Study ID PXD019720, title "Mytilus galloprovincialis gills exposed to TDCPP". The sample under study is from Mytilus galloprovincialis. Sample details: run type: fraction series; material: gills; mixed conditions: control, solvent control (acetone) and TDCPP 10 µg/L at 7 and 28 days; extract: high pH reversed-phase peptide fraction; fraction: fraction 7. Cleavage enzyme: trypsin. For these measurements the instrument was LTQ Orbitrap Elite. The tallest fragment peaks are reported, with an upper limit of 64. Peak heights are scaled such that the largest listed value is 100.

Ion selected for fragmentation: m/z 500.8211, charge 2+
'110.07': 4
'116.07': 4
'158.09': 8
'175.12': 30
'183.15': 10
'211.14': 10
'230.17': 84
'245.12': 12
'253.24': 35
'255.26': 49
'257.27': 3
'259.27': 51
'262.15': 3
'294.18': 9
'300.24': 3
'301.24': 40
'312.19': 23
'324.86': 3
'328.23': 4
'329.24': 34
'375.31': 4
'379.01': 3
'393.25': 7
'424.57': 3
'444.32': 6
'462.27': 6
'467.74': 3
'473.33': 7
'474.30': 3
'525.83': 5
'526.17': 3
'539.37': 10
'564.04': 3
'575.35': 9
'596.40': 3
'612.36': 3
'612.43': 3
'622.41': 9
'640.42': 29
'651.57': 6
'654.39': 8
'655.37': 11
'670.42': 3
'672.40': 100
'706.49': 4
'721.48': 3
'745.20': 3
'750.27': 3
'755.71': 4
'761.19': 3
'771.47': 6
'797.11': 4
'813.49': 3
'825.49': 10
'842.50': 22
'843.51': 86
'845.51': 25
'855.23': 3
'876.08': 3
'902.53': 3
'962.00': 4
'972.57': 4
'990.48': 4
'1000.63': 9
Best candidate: (tmt)-VPLTVSR
Assignment confidence: near certain, 99%
Formula: C42[13C]4H82N11[15N]O12
Calculated monoisotopic mass: 999.6280 Da
Precursor error: -0.3 ppm
Cleavages seen: 6 of 6
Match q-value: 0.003
Protein's organism: Mytilus galloprovincialis
Measured neutral mass: 999.628 Da
Order taken from the database: none
Peak assignments: y1 = 175.12, y2 = 262.15, y4 = 462.27, y5 = 575.35, y6 = 672.40, b1 = 329.24, b3 = 539.37, b4 = 640.42, y1-NH3 = 158.09, y2-NH3 = 245.12, y6-H2O = 654.39, y6-NH3 = 655.37, b4-H2O = 622.41, b5-H2O = 721.48, a1 = 301.24, a4 = 612.43, prec = 1000.63, internal-PLT-H2O = 294.18, internal-PLT = 312.19, tag ion = 230.17